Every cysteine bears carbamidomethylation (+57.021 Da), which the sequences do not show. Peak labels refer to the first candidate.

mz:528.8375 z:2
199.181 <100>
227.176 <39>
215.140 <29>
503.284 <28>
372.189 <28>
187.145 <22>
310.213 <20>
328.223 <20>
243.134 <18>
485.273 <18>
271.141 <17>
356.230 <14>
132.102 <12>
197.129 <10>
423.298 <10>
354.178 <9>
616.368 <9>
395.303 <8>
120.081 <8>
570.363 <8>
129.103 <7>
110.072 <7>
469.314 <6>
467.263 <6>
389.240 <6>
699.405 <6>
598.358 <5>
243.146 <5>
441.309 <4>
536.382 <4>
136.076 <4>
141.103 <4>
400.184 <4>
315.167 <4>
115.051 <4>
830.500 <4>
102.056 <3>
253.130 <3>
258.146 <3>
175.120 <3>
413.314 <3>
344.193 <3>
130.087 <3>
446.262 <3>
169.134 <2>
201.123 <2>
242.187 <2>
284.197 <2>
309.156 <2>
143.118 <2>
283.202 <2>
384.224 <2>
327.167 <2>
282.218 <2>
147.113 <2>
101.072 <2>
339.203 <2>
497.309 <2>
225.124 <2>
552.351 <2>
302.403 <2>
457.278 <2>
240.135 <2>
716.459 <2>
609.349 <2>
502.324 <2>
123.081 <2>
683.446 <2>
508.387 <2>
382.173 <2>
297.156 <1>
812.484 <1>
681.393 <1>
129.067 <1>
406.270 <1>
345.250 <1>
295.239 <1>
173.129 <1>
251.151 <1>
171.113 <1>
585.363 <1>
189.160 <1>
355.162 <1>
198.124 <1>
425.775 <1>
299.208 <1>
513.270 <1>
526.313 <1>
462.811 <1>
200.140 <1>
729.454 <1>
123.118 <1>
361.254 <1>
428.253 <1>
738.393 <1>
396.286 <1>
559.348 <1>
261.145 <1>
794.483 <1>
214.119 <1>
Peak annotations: {"132.102": "y1", "261.145": "y2", "503.284": "y3", "616.368": "y4", "729.454": "y5", "830.500": "y6", "227.176": "b2", "328.223": "b3", "441.309": "b4", "243.134": "y2-H2O", "485.273": "y3-H2O", "598.358": "y4-H2O", "812.484": "y6-H2O", "310.213": "b3-H2O", "423.298": "b4-H2O", "536.382": "b5-H2O", "199.181": "a2", "413.314": "a4", "187.145": "LT-CO internal", "197.129": "LT-H2O internal", "215.140": "LT internal", "344.193": "K[GG]E-CO internal", "354.178": "K[GG]E-H2O internal", "356.230": "IK[GG] internal", "372.189": "K[GG]E internal", "469.314": "LIK[GG] internal", "570.363": "TLIK[GG] internal", "102.056": "imm E"}
Best hit: LLTLIK[GG]EL
Estimated probability: 99%
Runners-up: -
Monoisotopic mass: 1055.6590 Da | Error: +1.3 ppm | Cleavages seen: 6 of 7 | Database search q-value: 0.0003 | Source protein: DNA mismatch repair protein Msh6 (MSH6, P52701) | Protein's organism: Homo sapiens

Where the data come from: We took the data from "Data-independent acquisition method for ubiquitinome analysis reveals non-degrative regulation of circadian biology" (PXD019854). Source organism: Homo sapiens. Conditions of this sample: strain: U2OS; material: cells; treatment: MG132 (proteasome inhibitor); dose: 10 µM; time: 4 h; medium: DMEM with 10% fetal bovine serum; extract: diGly (K-ε-GG) antibody enrichment; fraction: pool P2. For digestion, trypsin was used. The measurements used Q Exactive as the mass spectrometer and HCD for fragmentation.